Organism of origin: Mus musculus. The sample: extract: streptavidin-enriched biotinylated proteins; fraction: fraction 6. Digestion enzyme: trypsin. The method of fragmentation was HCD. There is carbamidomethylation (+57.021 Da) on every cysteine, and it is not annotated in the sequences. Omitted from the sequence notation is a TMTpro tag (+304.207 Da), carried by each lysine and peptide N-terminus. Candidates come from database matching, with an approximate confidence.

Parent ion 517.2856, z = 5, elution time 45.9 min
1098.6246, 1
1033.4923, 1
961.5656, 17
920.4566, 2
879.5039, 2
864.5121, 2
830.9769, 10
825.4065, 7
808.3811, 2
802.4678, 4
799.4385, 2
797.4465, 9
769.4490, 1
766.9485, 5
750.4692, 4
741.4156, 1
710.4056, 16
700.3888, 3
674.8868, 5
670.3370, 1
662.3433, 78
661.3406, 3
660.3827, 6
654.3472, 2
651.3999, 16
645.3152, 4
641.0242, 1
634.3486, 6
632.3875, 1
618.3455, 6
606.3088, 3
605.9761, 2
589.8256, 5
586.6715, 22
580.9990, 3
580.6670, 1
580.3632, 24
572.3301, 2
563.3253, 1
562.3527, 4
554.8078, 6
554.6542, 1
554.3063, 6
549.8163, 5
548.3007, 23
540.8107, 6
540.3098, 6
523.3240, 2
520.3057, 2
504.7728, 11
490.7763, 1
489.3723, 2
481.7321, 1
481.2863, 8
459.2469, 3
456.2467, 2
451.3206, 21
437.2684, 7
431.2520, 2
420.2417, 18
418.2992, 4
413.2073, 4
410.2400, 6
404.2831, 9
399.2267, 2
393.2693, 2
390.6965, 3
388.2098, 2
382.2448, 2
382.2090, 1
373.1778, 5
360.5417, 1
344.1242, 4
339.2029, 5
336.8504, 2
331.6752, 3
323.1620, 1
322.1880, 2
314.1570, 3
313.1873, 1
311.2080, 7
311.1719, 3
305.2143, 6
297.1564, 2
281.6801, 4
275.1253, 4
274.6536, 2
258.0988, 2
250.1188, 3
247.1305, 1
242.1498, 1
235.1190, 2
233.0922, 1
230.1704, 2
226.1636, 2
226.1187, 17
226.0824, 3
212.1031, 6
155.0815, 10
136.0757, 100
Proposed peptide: DQNYPGAIAIHHPNVAEK (very strong)
Mods: only the fixed ones | Chemical formula: C103[13C]14H182N28[15N]4O33 | Error: +0.7 ppm | Share of listed intensity explained: 76% | Taxon: Achromobacter lyticus | Residues the ladder does not order: none
Peak annotations:
136.0757  imm Y
155.0815  internal-PG
212.1031  internal-PN
226.1187  internal-PGA
226.1636  y_1^2
235.1190  internal-HP
242.1498  internal-GAI
247.1305  internal-HH-CO
275.1253  internal-HH
281.6801  y_2-H2O^2
305.2143  tag ion
311.1719  internal-PNV
313.1873  internal-GAIA
322.1880  internal-AIH
339.2029  internal-PGAI
382.2090  internal-PNVA
388.2098  internal-IHH
410.2400  internal-PGAIA
420.2417  b_1
451.3206  y_1
459.2469  internal-AIHH
481.2863  y_6^2
520.3057  a_2
523.3240  internal-PGAIAI
540.8107  y_7-H2O^2
548.3007  b_2
549.8163  y_7^2
562.3527  y_2-H2O
580.3632  y_2
586.6715  y_14^3
618.3455  y_8^2
634.3486  a_3
641.0242  y_15^3
645.3152  b_3-NH3
651.3999  y_3
662.3433  b_3
674.8868  y_9^2
710.4056  y_10^2
750.4692  y_4
766.9485  y_11^2
802.4678  y_12^2
808.3811  b_4-NH3
825.4065  b_4
830.9769  y_13^2
864.5121  y_5
879.5039  y_14^2
961.5656  y_6
1033.4923  b_7-NH3
1098.6246  y_7